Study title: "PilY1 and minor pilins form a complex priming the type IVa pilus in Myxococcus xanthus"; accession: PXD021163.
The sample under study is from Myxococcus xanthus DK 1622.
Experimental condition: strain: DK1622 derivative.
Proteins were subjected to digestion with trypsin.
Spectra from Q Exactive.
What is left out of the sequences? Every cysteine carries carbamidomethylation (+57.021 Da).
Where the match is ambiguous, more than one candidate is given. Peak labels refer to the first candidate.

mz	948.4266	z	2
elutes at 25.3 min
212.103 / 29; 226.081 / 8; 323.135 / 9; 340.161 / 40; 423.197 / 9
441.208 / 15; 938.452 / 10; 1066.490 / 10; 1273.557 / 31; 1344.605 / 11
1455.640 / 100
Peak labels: 1066.49 y9 | 1455.64 y12 | 212.10 b2 | 340.16 b3 | 441.21 b4 | 323.14 b3-NH3 | 423.20 b4-H2O
Ranked matches:
  PNQTPEYQSCIQSSEK - fairly high, 90%
Mods: only the fixed ones; Precursor mass error: +1.0 ppm; Explained intensity: 78%; Bond coverage: 4 of 15; From protein: Ferritin (MXAN_5416, Q1D1B0); Protein positions: 2-17; Stretches of unproven order: P1-N2, P5-Y7, Q8-K16